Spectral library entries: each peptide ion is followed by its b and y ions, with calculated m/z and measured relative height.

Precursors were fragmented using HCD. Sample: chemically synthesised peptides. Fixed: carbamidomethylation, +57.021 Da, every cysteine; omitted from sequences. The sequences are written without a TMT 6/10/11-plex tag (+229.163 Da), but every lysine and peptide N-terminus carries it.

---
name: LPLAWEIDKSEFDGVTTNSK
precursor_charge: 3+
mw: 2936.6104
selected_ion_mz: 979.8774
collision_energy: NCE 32
mz: [343.254,376.276,463.308,553.391,577.351,624.428,678.398,762.963,779.446,871.000,885.986,935.536,939.550,944.535,1000.041,1002.048,1050.563,1157.602,1167.661,1298.189]
height: [100,11,6,6,6,11,11,6,17,11,39,39,6,6,6,33,6,6,11,33]
ion: ["b1","y1","y2","b3","y3","b4","y4","b9(2+)","y5","b11(2+)","y12(2+)","y7","b6","b12(2+)","y14(2+)","b13(2+)","y8","y16(2+)","b8","y19(2+)"]

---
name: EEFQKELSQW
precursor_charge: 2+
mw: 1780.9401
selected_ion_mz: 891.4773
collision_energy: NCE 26
mz: [333.156,359.213,488.255,560.824,625.345,635.324,681.887,725.403,763.382,789.432,1019.572,1120.640,1147.631,1249.683,1294.699,1362.767,1423.742,1449.799]
height: [4,7,10,11,20,5,40,26,6,100,9,4,5,7,11,6,13,11]
ion: ["y2","b1","b2","b5(2+)","b6(2+)","b3","b7(2+)","b8(2+)","b4","b9(2+)","y6","b5","y7","b6","y8","b7","y9","b8"]

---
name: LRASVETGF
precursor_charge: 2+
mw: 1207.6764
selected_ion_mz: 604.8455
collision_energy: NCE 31
mz: [166.086,223.108,324.155,329.216,378.750,443.271,493.795,499.355,522.306,756.493,866.437,885.536,986.583,1043.605]
height: [51,48,21,8,9,100,61,7,74,10,10,61,27,25]
ion: ["y1","y2","y3","b4(2+)","b5(2+)","b6(2+)","b7(2+)","b2","b8(2+)","b5","y8","b6","b7","b8"]

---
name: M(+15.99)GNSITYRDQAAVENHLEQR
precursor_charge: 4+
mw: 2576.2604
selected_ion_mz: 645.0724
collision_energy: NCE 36
mz: [175.119,303.178,309.154,341.685,377.206,398.707,432.220,434.227,463.228,512.762,545.304,548.270,583.799,584.803,610.634,635.302,642.316,648.329,677.340,678.328,682.363,705.342,706.346,715.354,716.023,734.361,741.864,748.386,759.037,777.383,783.393,796.406,801.724,826.917,849.434,864.924,891.438,915.448,925.449,948.460,971.990,1015.506,1016.989,1024.517,1095.554,1101.038,1166.591]
height: [24,58,4,40,3,21,59,3,8,5,100,7,2,1,1,16,16,7,2,5,38,4,15,1,2,8,28,6,3,51,2,40,2,20,4,2,25,10,33,37,2,4,2,10,4,5,2]
ion: ["y1","y2","y7(3+)","y5(2+)","b1","y6(2+)","y3","b2","y7(2+)","y8(2+)","y4","b3","y10(2+)","b8(2+)","y15(3+)","b4","b9(2+)","y16(3+)","y17(3+)","b16(3+)","y5","y12(2+)","b10(2+)","y18(3+)","b17(3+)","y19(3+)","b11(2+)","b5","b18(3+)","b12(2+)","y13(2+)","y6","b19(3+)","b13(2+)","b6","y14(2+)","b14(2+)","y15(2+)","y7","b15(2+)","y16(2+)","y17(2+)","b16(2+)","y8","y9","y19(2+)","y10"]